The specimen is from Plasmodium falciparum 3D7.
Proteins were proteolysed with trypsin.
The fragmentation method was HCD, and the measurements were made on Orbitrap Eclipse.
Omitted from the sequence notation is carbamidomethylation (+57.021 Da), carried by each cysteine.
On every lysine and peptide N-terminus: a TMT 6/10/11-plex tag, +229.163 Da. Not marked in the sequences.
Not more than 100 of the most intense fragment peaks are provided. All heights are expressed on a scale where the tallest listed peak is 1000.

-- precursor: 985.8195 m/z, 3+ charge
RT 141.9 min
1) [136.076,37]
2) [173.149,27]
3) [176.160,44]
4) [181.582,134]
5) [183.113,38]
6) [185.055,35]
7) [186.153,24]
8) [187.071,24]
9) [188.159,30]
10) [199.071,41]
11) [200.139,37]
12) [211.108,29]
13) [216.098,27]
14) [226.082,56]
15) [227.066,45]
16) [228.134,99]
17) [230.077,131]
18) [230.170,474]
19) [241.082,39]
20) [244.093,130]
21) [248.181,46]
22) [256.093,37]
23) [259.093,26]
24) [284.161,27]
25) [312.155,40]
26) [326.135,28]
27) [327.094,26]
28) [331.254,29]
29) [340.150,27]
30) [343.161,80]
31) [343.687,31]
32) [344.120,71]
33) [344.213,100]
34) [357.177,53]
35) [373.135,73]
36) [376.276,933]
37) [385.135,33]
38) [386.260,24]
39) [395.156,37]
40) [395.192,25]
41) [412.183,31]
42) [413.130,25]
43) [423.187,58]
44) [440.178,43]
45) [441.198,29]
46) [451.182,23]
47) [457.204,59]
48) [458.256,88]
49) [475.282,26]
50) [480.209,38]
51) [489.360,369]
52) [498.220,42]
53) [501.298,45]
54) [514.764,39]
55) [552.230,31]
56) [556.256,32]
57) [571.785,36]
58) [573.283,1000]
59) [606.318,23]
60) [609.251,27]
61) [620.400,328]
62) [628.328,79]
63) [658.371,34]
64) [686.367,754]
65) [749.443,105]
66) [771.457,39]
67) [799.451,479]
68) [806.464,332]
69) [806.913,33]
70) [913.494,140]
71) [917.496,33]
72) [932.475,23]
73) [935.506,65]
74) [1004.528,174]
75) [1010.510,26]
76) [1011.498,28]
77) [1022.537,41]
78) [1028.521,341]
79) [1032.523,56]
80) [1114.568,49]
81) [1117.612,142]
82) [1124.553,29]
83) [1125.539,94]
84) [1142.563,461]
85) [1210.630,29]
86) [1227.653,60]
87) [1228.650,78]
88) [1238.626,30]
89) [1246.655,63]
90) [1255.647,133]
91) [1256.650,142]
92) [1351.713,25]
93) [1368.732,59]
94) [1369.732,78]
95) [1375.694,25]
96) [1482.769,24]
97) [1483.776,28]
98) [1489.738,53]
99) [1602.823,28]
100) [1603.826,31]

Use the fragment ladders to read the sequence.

The uncharged mass of the precursor at m/z 985.8195 (3+) is 2954.437 Da.

Take water plus a proton (19.018) as the start and read the y series from the C-terminus:
y1 376.276: +357.258 = K(+229.16)
y2 489.360: +113.084 = L/I
y3 620.400: +131.040 = M
y4 749.443: +129.043 = E
y5 806.464: +57.021 = G
y6 935.506: +129.042 = E
Step from the last y ion to MH+: 2019.94 = an unread stretch

b series (read from the N-terminus; start 1.007, a proton):
b1 344.213: +343.206 = N with the terminal +229.16
b2 458.256: +114.043 = N
b3 573.283: +115.027 = D
b4 686.367: +113.084 = L/I
b5 799.451: +113.084 = L/I
b6 913.494: +114.043 = N
b7 1028.521: +115.027 = D
b8 1142.563: +114.042 = N
b9 1255.647: +113.084 = L/I
b10 1368.732: +113.085 = L/I
b11 1482.769: +114.037 = N

Given the precursor mass, the b ion at 1482.769 and the y ion at 935.506 break bonds that are 538.18 apart: an unread stretch

Result: NNDLLNDNLLN{538.18}EGEMLK, incomplete where a mass is shown. L is written for L/I.

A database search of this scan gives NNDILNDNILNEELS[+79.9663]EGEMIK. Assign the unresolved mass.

538.18 Da is EELS[+79.9663], whose residues add up to 538.168.
Whole peptide: calculated 2954.435 Da, measured 2954.437.

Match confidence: 0.99
Fragment annotation:
b3	573.283
y1	376.276
b4	686.367
b5	799.451
whole tag	230.170
b8	1142.563
y2	489.360
b7	1028.521
y5	806.464
y3	620.400
y7-H3PO4	1004.528
b9 13C	1256.650
y8-H3PO4	1117.612
b6	913.494
b9	1255.647
int ND	230.077
int NE	244.093
y4	749.443
b1	344.213
int LN	228.134
b8-NH3	1125.539
b2	458.256
int NDI	343.161
b10 13C	1369.732
a9 13C	1228.650
int NEE	373.135
int NDN	344.120
y6	935.506
y9-H3PO4	1246.655
a9	1227.653
int LNDN	457.204
b10	1368.732
int NE-H2O	226.082
int LNE	357.177
y11-H3PO4	1489.738
a8	1114.568
int EE-H2O	241.082
a5	771.457
int LN-CO	200.139
a4	658.371
y6-H2O	917.496
b3-NH3	556.256
y12-H3PO4 13C	1603.826
b9-NH3	1238.626
b8-H2O	1124.553
y12-H3PO4	1602.823
b7-NH3	1011.498
b11 13C	1483.776
int NE-CO	216.098
b7-H2O	1010.510
int EE	259.093
b10-NH3	1351.713
y10-H3PO4	1375.694
int EG	187.071
b11	1482.769